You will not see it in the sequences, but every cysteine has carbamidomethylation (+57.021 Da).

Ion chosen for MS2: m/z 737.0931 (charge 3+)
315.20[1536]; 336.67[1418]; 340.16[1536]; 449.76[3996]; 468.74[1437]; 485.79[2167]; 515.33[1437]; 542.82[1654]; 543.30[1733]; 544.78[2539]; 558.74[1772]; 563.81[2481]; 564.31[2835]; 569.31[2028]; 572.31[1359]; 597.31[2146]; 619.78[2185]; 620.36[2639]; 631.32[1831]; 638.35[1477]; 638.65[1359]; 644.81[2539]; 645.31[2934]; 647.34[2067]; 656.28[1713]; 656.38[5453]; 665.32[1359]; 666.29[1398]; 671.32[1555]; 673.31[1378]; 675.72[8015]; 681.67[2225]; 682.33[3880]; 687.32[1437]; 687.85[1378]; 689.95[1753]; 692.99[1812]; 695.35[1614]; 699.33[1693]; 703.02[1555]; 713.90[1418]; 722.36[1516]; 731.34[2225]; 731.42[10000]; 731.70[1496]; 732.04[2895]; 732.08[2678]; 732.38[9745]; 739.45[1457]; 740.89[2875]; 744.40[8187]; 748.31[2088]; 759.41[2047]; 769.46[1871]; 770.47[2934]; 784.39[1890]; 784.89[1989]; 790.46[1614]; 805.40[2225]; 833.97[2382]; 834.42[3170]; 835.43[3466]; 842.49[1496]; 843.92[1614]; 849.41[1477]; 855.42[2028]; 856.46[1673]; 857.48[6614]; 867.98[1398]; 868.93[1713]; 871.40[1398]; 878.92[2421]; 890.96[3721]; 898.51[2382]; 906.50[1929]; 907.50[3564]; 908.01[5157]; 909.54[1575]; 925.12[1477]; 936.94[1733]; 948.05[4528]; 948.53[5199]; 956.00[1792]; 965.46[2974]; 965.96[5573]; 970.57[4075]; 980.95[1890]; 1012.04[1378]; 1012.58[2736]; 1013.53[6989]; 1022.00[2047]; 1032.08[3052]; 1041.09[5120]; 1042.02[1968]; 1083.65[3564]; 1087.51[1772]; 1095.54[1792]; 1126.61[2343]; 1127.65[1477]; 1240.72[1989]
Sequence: KGPIFSNLILIDEINRAPAK, 99%
Modified residues: none; Molecular formula: C101H169N27O28; Mass error: -2.5 ppm; Share of listed intensity explained: 36%; Bond coverage: 15 of 19; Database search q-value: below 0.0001; Precursor neutral mass: 2208.257 Da
Ions assigned:
| m/z | ion |
|---|---|
| 315.20 | y3 |
| 449.76 | y8 2+ |
| 485.79 | b9 2+ |
| 563.81 | y10 2+ |
| 564.31 | y10 2+ 13C |
| 620.36 | y11 2+ |
| 656.38 | y6 |
| 731.42 | precursor-NH3 3+ |
| 744.40 | b7 |
| 769.46 | y7 |
| 790.46 | y14 2+ |
| 833.97 | y15 2+ |
| 857.48 | b8 |
| 898.51 | y8 |
| 907.50 | y16 2+ |
| 908.01 | y16 2+ 13C |
| 948.05 | b17 2+ |
| 970.57 | b9 |
| 1012.58 | y18 2+ |
| 1013.53 | y9 |
| 1032.08 | b19 2+ |
| 1041.09 | y19 2+ |
| 1083.65 | b10 |
| 1126.61 | y10 |

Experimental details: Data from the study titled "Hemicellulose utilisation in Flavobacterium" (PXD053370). The sample analysed here came from Flavobacterium sp. F52. The digestion used trypsin. Tandem mass spectra were obtained on Orbitrap Fusion.